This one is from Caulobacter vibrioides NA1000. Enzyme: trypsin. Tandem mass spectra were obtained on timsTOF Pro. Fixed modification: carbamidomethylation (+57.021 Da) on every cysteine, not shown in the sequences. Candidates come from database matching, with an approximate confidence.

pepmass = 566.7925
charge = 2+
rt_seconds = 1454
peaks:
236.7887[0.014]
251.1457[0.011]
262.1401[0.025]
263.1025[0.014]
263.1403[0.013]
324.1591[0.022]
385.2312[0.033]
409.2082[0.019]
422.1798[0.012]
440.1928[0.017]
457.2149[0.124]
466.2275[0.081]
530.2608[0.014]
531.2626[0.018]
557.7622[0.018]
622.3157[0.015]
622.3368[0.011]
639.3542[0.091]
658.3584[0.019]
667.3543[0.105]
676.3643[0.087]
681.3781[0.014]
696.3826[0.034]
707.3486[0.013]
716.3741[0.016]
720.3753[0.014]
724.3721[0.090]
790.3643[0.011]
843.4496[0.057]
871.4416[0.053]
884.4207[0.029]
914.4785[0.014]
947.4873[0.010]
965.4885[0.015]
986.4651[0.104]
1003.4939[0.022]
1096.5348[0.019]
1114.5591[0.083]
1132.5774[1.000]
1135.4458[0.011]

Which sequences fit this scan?
AGGRDPLGFDK, 99%

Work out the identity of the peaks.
{"y_2+": 262.1401, "y_3+": 409.2082, "y_4+": 466.2275, "y_6+": 676.3643, "y_8+": 947.4873, "b_5+": 457.2149, "b_7+": 667.3543, "b_8+": 724.3721, "b_9+": 871.4416, "b_10+": 986.4651, "y_6-H2O+": 658.3584, "b_5-NH3+": 440.1928, "b_8-NH3+": 707.3486, "a_7+": 639.3542, "a_9+": 843.4496, "precursor+": 1132.5774, "PLGFD internal": 530.2608}

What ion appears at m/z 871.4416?
m/z 871.4416 is identified as b_9+, representing the first 9 residues (AGGRDPLGF), charge 1+.